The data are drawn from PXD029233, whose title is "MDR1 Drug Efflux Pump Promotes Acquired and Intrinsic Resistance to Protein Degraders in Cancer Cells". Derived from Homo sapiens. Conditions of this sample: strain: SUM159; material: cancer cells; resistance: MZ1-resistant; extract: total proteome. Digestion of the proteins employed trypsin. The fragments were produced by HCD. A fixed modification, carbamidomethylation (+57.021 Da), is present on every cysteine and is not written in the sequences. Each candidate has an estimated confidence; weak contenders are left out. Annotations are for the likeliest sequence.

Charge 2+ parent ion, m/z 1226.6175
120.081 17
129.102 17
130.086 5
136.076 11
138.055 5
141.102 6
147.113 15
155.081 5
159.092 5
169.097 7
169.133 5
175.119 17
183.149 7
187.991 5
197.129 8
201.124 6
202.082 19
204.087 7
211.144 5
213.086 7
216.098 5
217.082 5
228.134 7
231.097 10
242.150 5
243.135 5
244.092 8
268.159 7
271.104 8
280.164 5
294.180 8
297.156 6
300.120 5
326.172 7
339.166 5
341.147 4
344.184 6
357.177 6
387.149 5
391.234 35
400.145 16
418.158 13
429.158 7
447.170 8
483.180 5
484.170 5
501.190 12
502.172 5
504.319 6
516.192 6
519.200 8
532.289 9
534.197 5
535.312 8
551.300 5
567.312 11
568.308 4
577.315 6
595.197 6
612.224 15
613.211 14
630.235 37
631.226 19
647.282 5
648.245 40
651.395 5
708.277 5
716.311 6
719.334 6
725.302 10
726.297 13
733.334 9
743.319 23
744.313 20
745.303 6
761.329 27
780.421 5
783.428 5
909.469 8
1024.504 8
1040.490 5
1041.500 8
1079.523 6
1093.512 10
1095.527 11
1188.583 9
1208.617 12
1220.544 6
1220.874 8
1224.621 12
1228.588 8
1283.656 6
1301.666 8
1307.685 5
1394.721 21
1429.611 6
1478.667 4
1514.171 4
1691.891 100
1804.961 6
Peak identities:
147.113: y1 +K
294.180: y2 +F
391.234: y3 +P
504.319: y4 +L
651.395: y5 +F
780.421: y6 +E
909.469: y7 +E
1024.504: y8 +D
1095.527: y9 +A
1208.617: y10 +L
1307.685: y11 +V
1394.721: y12 +S
1691.891: y15 +PTV
1804.961: y16 +I
202.082: b2 +NS
418.158: b4 +SE
519.200: b5 +T
648.245: b6 +E
761.329: b7 +I
129.102: y1-H2O
130.086: y1-NH3
271.104: b3-H2O
400.145: b4-H2O
501.190: b5-H2O
502.172: b5-NH3
630.235: b6-H2O
631.226: b6-NH3
743.319: b7-H2O
744.313: b7-NH3
1040.490: b10-H2O
733.334: a7
183.149: IP-CO internal
201.124: TV internal
211.144: IP internal
213.086: ET-H2O internal
217.082: SE internal
231.097: ET internal
243.135: EI internal
447.170: SETE internal
120.081: imm. F
Ranking:
1. NSSETEIPTVSVLADEEFLPFK | 99%
PTMs: none | Molecular formula: C110H170N24O39 | Calculated mass: 2451.2057 Da | Precursor error: +6.0 ppm | Explained intensity: 59% | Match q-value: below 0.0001 | Source protein: Arginine-hydroxylase NDUFAF5, mitochondrial (NDUFAF5, Q5TEU4) | Taxon: Homo sapiens | Observed mass: 2451.220 Da | Order not shown by the fragments: N1-S2, S3-E4, P8-V10